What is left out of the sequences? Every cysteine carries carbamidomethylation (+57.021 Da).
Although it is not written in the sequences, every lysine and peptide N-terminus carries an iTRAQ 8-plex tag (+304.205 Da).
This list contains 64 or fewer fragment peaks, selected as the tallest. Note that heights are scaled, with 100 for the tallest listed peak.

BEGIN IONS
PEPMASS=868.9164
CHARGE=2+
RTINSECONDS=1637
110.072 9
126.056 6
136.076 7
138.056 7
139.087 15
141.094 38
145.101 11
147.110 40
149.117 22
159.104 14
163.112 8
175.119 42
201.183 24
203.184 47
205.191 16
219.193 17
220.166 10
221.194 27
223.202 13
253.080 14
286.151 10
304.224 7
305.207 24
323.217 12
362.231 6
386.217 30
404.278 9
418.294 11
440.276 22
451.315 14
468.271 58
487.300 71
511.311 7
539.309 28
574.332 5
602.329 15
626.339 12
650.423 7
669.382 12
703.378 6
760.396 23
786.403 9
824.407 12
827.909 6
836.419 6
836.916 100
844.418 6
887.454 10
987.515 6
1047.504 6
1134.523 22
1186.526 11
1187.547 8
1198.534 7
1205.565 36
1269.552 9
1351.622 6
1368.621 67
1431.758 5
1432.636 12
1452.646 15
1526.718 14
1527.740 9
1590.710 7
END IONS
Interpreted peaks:
- 136.076: imm Y
- 175.119: y1
- 286.151: y2-NH3
- 440.276: a1
- 468.271: b1
- 487.300: y4
- 511.311: a2
- 539.309: b2
- 602.329: y5
- 626.339: b3
- 703.378: y6
- 836.916: parent-CH4SO^2+
- 887.454: y8-CH4SO
- 1134.523: y10-CH4SO
- 1198.534: y10
- 1205.565: y11-CH4SO
- 1269.552: y11
Best hit: YASCTM(ox)TDALQR
Probability: 0.99
Modified residues: oxidation on M6 | Precursor error: +0.4 ppm | Intensity explained: 40% | Bond coverage: 7 of 11 | Protein match: CTLU (A0A6B9D0F3) | Organism: Penaeus vannamei | Observed mass: 1735.818 Da | Cleavage: one end was not made by the enzyme

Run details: Source species: Penaeus vannamei. Conditions of this sample: material: hepatopancreas; treatment: white spot syndrome virus infection; time: 12 h post infection. The peptides result from digestion with trypsin. The peptides were measured on Q Exactive HF.